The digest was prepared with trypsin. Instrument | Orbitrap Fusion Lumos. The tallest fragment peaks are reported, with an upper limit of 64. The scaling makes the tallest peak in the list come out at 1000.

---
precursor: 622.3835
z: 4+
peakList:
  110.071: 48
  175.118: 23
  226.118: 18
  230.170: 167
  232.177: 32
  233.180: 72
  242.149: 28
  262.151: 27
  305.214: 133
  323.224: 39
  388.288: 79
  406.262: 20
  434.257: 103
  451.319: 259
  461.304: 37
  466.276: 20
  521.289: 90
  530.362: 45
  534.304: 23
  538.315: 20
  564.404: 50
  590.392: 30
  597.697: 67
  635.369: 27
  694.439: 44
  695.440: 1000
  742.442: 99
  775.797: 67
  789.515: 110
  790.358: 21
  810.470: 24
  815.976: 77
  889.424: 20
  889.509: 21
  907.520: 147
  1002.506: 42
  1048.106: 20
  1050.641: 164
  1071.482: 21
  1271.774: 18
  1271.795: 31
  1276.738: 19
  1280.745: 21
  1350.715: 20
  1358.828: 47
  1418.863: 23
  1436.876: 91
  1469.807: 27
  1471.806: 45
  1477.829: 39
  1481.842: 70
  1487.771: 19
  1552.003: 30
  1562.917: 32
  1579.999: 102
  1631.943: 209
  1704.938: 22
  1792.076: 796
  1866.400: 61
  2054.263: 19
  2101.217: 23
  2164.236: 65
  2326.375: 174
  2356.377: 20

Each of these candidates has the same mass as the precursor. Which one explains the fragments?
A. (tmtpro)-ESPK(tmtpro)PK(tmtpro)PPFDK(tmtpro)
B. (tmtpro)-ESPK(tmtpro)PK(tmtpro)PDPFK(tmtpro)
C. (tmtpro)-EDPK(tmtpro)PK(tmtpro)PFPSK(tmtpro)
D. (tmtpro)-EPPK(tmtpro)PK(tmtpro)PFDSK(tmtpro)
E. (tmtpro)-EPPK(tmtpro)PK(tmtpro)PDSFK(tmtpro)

Answer: B
b and y ions with a match: 8 for A, 10 for B, 2 for C, 2 for D and 2 for E.

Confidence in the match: confident, 99%
Ion assignments:
305.214,whole tag
406.262,a1
434.257,b1
451.319,y1
521.289,b2
530.362,int(PK(tmtpro))
695.440,y3
742.442,int(PK(tmtpro)PD)
810.470,y4
889.509,y5-H2O
907.520,y5
1050.641,b4
1271.795,int(PK(tmtpro)PK(tmtpro)PD)
1418.863,y7-H2O
1436.876,y7
1552.003,a6
1579.999,b6
1792.076,b8